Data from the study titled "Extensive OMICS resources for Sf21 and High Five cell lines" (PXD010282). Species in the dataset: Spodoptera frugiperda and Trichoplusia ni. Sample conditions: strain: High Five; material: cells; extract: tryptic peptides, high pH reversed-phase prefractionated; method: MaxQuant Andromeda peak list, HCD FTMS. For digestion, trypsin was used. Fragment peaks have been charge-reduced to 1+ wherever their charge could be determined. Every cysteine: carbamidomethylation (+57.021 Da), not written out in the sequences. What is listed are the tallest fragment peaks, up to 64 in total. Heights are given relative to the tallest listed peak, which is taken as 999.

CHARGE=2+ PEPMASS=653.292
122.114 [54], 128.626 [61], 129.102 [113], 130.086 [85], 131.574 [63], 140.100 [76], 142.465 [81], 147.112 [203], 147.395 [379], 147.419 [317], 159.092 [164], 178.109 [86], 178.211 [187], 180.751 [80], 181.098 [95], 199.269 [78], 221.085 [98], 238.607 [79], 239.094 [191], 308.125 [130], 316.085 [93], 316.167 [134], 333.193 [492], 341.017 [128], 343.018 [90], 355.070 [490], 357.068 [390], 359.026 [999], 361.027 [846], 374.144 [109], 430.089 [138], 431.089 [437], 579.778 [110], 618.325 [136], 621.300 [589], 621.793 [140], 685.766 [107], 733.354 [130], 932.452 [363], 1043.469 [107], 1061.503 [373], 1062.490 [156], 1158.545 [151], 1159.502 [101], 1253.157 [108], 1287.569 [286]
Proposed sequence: M(+15.99)PEAQDEGVWK
Confidence: near certain
Also possible: none found
Mods: oxidation on M1 | Chemical formula: C56H84N14O20S | Share of listed intensity explained: 33% | Cleavages seen: 7 of 10 | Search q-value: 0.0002 | Observed mass: 1304.569 Da | Residues the ladder does not order: A4-Q5, E7-V9
Fragment assignments: y1-18 at 129.102, y1-17 at 130.086, y1 at 147.112, immonium W at 159.092, b2-64 at 181.098, y2-17 at 316.167, y2 at 333.193, b3 at 374.144, y10^2 at 579.778, y5 at 618.325, parent-64^2 at 621.300, y6 at 733.354, y8 at 932.452, y9 at 1061.503, y10 at 1158.545